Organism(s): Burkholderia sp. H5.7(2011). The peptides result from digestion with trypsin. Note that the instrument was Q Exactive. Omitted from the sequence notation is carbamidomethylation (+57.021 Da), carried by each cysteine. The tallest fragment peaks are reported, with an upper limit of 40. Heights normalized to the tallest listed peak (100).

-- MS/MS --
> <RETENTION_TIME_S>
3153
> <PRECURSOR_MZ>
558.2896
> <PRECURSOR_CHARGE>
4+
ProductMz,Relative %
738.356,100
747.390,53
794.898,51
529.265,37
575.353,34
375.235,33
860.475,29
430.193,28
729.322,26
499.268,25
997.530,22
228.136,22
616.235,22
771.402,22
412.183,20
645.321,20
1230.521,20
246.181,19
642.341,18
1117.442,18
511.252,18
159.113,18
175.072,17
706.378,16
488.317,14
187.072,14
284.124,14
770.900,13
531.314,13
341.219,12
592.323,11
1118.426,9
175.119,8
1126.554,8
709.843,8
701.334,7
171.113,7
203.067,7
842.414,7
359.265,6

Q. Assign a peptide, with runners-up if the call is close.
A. DSVGAVILGEYEHISEGDIVK - 99%

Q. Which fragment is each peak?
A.
  246.181 y2 +VK
  359.265 y3 +I
  531.314 y5 +GD
  747.390 y7 +SE
  860.475 y8 +I
  997.530 y9 +H
  499.268 y9 2+
  645.321 y11 2+ +YE
  709.843 y12 2+ +E
  738.356 y13 2+ +G
  794.898 y14 2+ +L
  203.067 b2 +DS
  430.193 b5 +VGA
  529.265 b6 +V
  642.341 b7 +I
  701.334 y12-NH3 2+
  284.124 b3-H2O
  412.183 b5-H2O
  511.252 b6-H2O
  175.072 a2
  171.113 internal AV
  187.072 internal GE
  228.136 internal VGA
  341.219 internal GAVI

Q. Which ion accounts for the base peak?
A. The peak at m/z 738.356 is assigned to y13 2+, which represents the last 13 residues (GEYEHISEGDIVK), charge 2+.

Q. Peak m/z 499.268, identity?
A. That's y9 2+ at m/z 499.268, in other words the last 9 residues (HISEGDIVK), charge 2+.